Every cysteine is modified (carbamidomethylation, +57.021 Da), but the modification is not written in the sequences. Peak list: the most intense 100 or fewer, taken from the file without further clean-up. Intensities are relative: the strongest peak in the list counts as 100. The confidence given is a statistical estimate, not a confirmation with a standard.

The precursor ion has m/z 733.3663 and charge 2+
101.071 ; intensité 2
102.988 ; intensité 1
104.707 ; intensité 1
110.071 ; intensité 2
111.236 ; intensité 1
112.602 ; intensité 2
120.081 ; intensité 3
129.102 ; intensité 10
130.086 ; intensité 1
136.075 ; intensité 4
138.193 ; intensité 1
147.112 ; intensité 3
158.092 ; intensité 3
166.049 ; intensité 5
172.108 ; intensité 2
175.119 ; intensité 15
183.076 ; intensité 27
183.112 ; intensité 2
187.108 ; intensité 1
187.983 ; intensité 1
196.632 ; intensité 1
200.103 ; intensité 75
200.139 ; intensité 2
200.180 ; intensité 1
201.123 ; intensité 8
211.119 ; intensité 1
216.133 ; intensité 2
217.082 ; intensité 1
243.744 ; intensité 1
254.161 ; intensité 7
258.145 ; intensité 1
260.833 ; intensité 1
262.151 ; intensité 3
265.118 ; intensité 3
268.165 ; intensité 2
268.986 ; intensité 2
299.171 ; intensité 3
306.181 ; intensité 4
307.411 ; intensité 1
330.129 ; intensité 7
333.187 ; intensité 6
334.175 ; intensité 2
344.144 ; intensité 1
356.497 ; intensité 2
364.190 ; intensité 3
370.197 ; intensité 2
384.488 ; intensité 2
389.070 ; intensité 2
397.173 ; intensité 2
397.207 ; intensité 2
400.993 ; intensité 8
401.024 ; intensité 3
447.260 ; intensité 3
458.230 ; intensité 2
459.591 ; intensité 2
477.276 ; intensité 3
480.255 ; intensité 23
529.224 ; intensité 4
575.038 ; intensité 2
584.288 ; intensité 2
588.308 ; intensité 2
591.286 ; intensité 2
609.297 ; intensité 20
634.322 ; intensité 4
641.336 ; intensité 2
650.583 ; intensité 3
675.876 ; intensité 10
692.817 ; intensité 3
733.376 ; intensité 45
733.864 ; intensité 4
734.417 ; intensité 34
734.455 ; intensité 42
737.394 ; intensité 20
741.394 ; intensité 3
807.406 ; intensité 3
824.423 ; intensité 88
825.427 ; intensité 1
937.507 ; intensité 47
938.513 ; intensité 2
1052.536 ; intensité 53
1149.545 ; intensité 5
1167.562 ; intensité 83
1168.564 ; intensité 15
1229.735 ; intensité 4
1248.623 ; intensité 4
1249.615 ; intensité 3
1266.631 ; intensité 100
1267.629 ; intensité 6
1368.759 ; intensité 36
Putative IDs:
  AQVDDISKEFASR, very strong, 99%
Mods: none
Molecular formula: C62H100N18O23
Mass error: -1.9 ppm
Matched intensity: 68%
Cleavages seen: 11 of 12
Assigned peaks:
101.071 → imm(Q)
120.081 → imm(F)
158.092 → y1-NH3+
172.108 → a2+
175.119 → y1+
183.076 → b2-NH3+
183.112 → int IS-H2O
200.103 → b2+
201.123 → int IS
216.133 → int SK
258.145 → int KE
262.151 → y2+
299.171 → b3+
330.129 → int VDD
333.187 → y3+
344.144 → int DDI
397.173 → b4-NH3+
480.255 → y4+
529.224 → b5+
584.288 → y10++
591.286 → y5-H2O+
609.297 → y5+
737.394 → y6+
824.423 → y7+
825.427 → y7+ 13C
937.507 → y8+
938.513 → y8+ 13C
1052.536 → y9+
1149.545 → y10-H2O+
1167.562 → y10+
1168.564 → y10+ 13C
1248.623 → y11-H2O+
1266.631 → y11+
1267.629 → y11+ 13C

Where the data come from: Source organism: Schistosoma mansoni. The sample: material: esophageal fragment of adult worm; time: adult, 45 days after mouse infection. The proteins had been digested by trypsin. Data were collected on Q Exactive HF.